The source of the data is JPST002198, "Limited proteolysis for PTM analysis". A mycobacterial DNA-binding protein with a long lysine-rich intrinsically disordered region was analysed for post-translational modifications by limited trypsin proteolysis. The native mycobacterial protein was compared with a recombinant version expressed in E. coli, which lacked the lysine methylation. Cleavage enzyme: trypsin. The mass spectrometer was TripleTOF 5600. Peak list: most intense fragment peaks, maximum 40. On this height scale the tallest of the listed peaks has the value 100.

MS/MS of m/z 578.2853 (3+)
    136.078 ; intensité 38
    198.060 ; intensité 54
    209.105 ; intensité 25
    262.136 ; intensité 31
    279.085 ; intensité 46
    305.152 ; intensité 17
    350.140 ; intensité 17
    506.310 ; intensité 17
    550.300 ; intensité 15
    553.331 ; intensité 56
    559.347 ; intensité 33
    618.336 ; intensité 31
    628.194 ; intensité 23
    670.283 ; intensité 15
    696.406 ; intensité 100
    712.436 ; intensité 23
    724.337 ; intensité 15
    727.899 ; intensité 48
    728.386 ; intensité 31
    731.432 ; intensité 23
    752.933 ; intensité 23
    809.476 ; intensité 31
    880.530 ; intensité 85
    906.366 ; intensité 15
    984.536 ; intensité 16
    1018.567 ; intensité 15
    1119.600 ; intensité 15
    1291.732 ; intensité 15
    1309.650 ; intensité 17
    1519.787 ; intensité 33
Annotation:
- 262.14: y2
- 559.35: y5
- 696.41: y6
- 809.48: y7
- 880.53: y8
- 553.33: y10++
- 727.90: y13++
- 279.09: b2
- 906.37: b8-H2O
- 209.11: internal HA
- 618.34: internal PQALHA
- 136.08: imm Y
Best hit: MM(ox)YADPQALHALLDK
Est. probability: 55%
Alternative assignments: M(ox)MYADPQALHALLDK, 45%
Source protein: Uroporphyrinogen decarboxylase (hemE, Q8X6X5)
Residues: 170-184
Organism: Escherichia coli